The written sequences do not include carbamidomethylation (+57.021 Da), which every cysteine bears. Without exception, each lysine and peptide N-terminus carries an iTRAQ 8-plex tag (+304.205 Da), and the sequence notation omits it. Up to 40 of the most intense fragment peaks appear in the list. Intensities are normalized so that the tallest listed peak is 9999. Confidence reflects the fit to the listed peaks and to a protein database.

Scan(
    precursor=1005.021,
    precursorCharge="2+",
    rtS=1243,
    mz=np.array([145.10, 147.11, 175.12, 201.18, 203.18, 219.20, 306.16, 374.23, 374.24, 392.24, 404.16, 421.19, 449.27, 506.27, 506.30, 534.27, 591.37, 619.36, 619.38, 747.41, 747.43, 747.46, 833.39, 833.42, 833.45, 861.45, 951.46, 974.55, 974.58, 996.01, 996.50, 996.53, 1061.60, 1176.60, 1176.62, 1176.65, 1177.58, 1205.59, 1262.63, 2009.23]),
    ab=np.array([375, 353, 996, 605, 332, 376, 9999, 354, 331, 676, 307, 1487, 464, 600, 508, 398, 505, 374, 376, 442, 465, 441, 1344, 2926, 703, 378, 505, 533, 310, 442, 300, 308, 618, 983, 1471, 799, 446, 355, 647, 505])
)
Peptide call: SGGIQGGISN[Deamidated]GEIIN[Deamidated]MR (confident)
Modifications: deamidation on N10 and deamidation on N15; Formula: C76[13C]7H141N24[15N]O30S; Intensity explained: 65%; Bonds covered: 12 of 16; Measured neutral mass: 2008.027 Da
Ions assigned: y1 at 175.12; y2 at 306.16; b1 at 392.24; y3-NH3 at 404.16; y3 at 421.19; b2 at 449.27; y4 at 534.27; b4 at 619.38; b5 at 747.43; y7 at 833.42; b8 at 974.55; precursor-H2O²⁺ at 996.01; precursor-NH3²⁺ at 996.50; b9 at 1061.60; b10 at 1176.62; y11 at 1205.59; y12 at 1262.63

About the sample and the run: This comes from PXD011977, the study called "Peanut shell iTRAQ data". organism=Arachis hypogaea. Recorded for this sample: run type: fraction series; material: shell; extract: high-pH reversed-phase peptide fraction; itraq channels: mixed treatment conditions. Enzyme used for proteolysis: trypsin. Source instrument: TripleTOF 5600.